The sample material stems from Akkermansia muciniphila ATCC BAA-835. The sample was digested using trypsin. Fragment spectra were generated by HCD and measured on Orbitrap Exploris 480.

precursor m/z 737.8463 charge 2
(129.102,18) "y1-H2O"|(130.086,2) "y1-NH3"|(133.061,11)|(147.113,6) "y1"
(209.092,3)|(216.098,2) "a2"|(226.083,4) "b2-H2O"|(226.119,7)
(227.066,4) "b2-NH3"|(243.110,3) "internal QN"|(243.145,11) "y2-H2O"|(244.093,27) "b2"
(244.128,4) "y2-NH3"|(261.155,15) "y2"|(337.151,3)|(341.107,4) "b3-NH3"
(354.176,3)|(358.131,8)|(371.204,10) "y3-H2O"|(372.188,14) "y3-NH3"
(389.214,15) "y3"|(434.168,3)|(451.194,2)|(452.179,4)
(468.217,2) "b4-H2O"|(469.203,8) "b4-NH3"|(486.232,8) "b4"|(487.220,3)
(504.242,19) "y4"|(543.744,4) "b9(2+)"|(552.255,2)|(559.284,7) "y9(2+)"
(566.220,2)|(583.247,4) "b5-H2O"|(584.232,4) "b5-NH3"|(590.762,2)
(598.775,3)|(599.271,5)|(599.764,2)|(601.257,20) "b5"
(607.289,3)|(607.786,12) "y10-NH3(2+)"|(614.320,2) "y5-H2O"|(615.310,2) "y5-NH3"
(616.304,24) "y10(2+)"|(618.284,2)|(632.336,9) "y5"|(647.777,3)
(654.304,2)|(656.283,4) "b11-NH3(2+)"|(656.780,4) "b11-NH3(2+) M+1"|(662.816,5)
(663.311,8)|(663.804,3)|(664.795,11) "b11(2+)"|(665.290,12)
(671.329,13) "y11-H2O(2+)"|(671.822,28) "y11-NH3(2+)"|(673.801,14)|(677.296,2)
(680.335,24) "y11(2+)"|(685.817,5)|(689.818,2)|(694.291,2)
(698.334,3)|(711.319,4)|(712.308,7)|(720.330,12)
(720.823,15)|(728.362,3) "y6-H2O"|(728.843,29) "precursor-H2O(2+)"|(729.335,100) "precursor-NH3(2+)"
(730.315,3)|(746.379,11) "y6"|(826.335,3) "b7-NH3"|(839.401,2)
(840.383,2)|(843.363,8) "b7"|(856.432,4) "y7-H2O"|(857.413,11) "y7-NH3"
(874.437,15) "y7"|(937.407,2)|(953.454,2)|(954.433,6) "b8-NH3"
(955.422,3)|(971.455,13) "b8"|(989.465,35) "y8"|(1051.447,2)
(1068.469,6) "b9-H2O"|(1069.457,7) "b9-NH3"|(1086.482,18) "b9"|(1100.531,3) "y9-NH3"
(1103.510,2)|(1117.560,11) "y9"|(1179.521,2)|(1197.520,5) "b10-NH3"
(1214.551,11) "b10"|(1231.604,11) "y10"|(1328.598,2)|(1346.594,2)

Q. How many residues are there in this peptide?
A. It has 12 residues.

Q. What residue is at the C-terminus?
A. K, lysine.

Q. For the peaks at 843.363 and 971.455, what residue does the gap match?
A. Difference 128.092, in line with lysine (K) (residue mass 128.095).

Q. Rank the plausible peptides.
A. {"DQNKDQNKDQNK": "99%"}

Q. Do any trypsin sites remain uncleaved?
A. Missed after K4 and K8; count 2.

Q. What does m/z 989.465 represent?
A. mz=989.465; ion=y8; description=the last 8 residues (DQNKDQNK), charge 1+

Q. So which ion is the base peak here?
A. m/z 729.335 is assigned as precursor-NH3(2+), that is, the whole peptide after loss of ammonia.

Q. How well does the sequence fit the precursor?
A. Against the calculated m/z of 737.8477, the error is -1.9 ppm.